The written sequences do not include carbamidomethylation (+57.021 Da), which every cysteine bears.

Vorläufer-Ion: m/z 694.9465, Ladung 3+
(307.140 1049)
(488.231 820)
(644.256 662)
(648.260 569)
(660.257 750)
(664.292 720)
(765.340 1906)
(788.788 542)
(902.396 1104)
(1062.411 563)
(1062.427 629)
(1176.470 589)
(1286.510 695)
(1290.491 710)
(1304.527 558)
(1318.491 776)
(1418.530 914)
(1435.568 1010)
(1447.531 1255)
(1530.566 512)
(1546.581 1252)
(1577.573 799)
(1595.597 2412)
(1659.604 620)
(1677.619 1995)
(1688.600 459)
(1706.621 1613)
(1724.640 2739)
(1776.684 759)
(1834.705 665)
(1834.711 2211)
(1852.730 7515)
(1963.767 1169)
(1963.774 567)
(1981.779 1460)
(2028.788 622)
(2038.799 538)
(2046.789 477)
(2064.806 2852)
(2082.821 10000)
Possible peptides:
1) TEKECMQNCHTEEVCK: 99%
PTMs: only the fixed ones; Molecular formula: C80H131N25O32S4; Theoretical neutral mass: 2081.8275 Da; Precursor error: -4.7 ppm; Observed mass: 2081.818 Da; Order not fixed by the main ion series: C15-K16
Marked peaks: 307.140 (y_2) | 664.292 (y_5) | 765.340 (y_6) | 902.396 (y_7) | 1062.427 (y_8) | 1176.470 (y_9) | 1304.527 (y_10) | 1435.568 (y_11) | 1595.597 (y_12) | 1724.640 (y_13) | 1852.730 (y_14) | 1981.779 (y_15) | 488.231 (b_4) | 648.260 (b_5) | 1318.491 (b_10) | 1677.619 (b_13) | 1776.684 (b_14) | 1286.510 (y_10-18) | 644.256 (y_10-17^2) | 1418.530 (y_11-17) | 1577.573 (y_12-18) | 1706.621 (y_13-18) | 1834.711 (y_14-18) | 1963.774 (y_15-18) | 1530.566 (b_12-18) | 1659.604 (b_13-18) | 1290.491 (a_10) | 2082.821 (prec)

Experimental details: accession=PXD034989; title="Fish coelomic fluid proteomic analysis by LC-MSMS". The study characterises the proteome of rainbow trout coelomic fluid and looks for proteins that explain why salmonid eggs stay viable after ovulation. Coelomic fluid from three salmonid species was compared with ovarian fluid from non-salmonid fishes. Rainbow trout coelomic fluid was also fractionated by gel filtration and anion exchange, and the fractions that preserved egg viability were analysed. Protease for the digest: trypsin. Acquisition was done on timsTOF Pro.